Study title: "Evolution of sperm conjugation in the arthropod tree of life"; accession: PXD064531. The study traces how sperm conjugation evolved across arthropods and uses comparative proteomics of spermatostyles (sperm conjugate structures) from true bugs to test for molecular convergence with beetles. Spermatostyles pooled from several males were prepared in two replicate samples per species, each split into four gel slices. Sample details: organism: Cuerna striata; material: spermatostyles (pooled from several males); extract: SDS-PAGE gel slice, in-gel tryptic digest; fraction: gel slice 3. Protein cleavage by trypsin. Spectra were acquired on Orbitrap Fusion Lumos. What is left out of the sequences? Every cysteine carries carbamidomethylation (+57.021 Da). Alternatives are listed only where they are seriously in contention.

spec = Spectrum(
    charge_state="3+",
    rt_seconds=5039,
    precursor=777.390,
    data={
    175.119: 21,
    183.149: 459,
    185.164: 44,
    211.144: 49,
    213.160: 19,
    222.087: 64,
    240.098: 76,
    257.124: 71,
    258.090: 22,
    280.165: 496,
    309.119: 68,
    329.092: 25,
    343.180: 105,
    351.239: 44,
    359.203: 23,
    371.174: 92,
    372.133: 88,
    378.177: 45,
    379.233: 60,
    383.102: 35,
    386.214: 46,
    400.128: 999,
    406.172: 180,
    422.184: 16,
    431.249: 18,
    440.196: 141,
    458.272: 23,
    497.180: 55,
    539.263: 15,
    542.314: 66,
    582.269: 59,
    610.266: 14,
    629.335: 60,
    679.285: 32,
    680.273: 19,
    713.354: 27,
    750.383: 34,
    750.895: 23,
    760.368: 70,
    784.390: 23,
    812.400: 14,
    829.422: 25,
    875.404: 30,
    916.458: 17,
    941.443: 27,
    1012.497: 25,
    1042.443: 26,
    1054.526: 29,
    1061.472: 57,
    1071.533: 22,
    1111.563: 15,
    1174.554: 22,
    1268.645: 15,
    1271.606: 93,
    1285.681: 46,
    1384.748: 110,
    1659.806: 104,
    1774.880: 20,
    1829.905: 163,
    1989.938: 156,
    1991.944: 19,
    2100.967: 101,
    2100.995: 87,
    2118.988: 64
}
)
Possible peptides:
1. LVQCGLCDVTILEATDRPGGR [99%]
Mods: only the fixed ones
Molecular formula: C96H164N30O33S2
Calculated mass: 2329.1519 Da
Bond coverage: 11 of 20
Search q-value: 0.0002
Protein: Amine oxidase domain-containing protein (g.28406, A0A1B6GBZ3)
Measured neutral mass: 2329.148 Da
Order not fixed by the main ion series: L1-V2, G5-L6, T10-E13, A14-D16, P18-G20
Assignments:
175.12 → y1
185.16 → a2
213.16 → b2
386.21 → y4
542.31 → y5
750.38 → y14++
812.40 → y8-NH3
829.42 → y8
941.44 → y9-NH3
1012.50 → b18-H2O++
1054.53 → y10-NH3
1268.65 → y12-NH3
1285.68 → y12
1384.75 → y13
1659.81 → y15
1829.91 → y17
1989.94 → y18
2100.97 → y19-NH3
Likely interfering peptide: DNHNAQFTNIVDIAGM(+15.99)DVPSR (3+, m/z 777.37): y3 359.20, y4 458.27, b6 680.27, y19 2101.00